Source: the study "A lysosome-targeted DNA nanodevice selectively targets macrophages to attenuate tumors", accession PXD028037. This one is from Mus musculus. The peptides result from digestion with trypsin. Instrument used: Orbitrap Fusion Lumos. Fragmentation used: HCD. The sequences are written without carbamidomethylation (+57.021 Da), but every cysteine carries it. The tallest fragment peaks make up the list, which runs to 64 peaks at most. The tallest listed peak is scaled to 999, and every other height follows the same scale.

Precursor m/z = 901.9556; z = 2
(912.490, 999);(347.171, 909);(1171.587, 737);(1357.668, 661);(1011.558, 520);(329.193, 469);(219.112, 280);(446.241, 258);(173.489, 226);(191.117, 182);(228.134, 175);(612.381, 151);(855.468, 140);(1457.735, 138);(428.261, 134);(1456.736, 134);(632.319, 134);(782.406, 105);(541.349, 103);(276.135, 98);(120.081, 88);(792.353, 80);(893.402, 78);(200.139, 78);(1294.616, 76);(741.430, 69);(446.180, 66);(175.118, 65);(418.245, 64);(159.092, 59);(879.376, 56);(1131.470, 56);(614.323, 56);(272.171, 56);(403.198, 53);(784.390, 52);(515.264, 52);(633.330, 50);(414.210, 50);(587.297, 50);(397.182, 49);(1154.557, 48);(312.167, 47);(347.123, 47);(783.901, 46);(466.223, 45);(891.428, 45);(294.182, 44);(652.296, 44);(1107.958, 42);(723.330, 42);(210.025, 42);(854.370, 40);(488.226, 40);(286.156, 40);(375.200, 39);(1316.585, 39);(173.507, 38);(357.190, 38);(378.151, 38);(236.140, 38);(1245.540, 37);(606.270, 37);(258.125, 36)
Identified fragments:
175.118 y1
272.171 y2
329.193 y3
428.261 y4
541.349 y5
612.381 y6
741.430 y7
855.468 y8
912.490 y9
1011.558 y10
1171.587 y11
1357.668 y12
1456.736 y13
219.112 b2
347.171 b3
446.241 b4
632.319 b5
792.353 b6
312.167 y3-NH3
1154.557 y11-NH3
783.901 y14-H2O^2
784.390 y14-NH3^2
1245.540 b11-NH3
191.117 a2
418.245 a4
200.139 internal-QV-CO
228.134 internal-QV
276.135 internal-FQ
286.156 internal-VW
375.200 internal-FQV
120.081 immonium F
159.092 immonium W
1457.735 y13+i
Putative peptide: AFQVWCVGNEALVGPR - 0.99
Chemical formula: C81H123N23O22S; Precursor mass error: +1.8 ppm; Bonds covered: 14 of 15; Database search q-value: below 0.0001